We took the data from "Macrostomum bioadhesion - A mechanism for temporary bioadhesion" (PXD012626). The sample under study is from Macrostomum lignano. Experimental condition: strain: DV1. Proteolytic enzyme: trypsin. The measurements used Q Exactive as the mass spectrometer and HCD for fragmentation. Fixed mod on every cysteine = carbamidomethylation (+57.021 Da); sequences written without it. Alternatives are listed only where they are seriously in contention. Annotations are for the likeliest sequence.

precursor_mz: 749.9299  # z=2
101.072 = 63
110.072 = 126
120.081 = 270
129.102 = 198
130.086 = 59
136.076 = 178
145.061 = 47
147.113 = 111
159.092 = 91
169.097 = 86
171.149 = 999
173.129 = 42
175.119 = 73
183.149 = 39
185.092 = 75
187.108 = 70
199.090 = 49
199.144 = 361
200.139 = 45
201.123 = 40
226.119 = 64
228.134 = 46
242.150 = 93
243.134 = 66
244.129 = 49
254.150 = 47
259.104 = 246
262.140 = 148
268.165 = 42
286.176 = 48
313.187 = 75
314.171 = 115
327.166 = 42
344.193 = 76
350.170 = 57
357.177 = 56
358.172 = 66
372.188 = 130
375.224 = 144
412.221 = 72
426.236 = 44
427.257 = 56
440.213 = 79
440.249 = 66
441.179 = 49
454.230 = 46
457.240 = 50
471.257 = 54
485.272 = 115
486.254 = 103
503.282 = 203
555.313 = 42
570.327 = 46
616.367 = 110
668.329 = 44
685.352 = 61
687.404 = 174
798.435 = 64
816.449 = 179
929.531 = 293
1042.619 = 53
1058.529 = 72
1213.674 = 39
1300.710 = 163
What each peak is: y1 +K 147.11 | y2 +D 262.14 | y3 +L 375.22 | y4 +Q 503.28 | y5 +I 616.37 | y6 +A 687.40 | y7 +E 816.45 | y8 +L 929.53 | y9 +I 1042.62 | y11 +GN 1213.67 | y12 +S 1300.71 | b2 +VV 199.14 | b3 +S 286.18 | b5 +GN 457.24 | b6 +I 570.33 | y1-18 129.10 | y1-17 130.09 | y2-18 244.13 | y4-18 485.27 | y4-17 486.25 | y7-18 798.44 | b3-18 268.17 | b5-17 440.21 | a2 171.15 | int SG 145.06 | int VS-18 169.10 | int VS 187.11 | int NI-28 200.14 | int NI 228.13 | int IQ 242.15 | int LE 243.13 | int SGN 259.10 | int AIQ 313.19 | int LEA 314.17 | int QLD 357.18 | int VSGN 358.17 | int SGNI 372.19 | int ILEA 427.26 | immonium Q 101.07
Proposed peptides:
* VVSGNILEAIQLDK	very high, 99%
PTMs: none; Elemental formula: C66H115N17O22; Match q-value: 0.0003; Measured neutral mass: 1497.845 Da; Order not fixed by the main ion series: G4-N5